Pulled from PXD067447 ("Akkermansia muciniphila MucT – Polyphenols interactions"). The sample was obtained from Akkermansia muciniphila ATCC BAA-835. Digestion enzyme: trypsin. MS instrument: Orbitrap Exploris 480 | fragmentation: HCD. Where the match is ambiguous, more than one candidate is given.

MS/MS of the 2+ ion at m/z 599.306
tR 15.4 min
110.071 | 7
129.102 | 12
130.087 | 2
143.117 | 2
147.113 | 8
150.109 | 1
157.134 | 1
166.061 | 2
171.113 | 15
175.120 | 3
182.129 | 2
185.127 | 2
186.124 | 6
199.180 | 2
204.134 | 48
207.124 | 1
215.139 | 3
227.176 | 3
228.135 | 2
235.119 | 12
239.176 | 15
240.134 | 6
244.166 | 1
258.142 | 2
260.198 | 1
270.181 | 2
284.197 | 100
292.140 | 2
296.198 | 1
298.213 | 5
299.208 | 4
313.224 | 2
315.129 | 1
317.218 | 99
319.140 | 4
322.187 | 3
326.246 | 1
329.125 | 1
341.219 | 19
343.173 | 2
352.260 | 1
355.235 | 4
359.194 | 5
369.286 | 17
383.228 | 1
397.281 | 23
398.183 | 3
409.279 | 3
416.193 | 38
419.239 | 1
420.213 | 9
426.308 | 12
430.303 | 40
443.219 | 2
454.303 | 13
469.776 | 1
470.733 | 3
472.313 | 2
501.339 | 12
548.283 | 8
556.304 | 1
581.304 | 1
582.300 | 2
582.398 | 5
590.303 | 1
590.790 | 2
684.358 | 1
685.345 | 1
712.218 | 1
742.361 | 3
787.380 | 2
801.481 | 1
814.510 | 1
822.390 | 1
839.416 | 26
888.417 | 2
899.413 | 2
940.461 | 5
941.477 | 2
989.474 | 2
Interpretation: GSITPGHPEFR
Match confidence: highly likely
PTMs: none; Calculated mass: 1196.5938 Da; Cleavages seen: 7 of 10; Protein: Transketolase (Amuc_0530, B2UNZ8); Position in protein: 106-116; Taxon: Akkermansia muciniphila; Neutral mass: 1196.597 Da; Residues whose order the peaks leave open: G1-I3, P8-E9
Assigned peaks: imm. H (110.071); y1 (175.120); b3-18 (240.134); b3 (258.142); y2 (322.187); y5(2+) (343.173); b4 (359.194); y7(2+) (420.213); y8(2+) (470.733); y4 (548.283); precursor-18(2+) (590.303); precursor-17(2+) (590.790); y5 (685.345); y6 (742.361); y7-17 (822.390); y7 (839.416); y8 (940.461)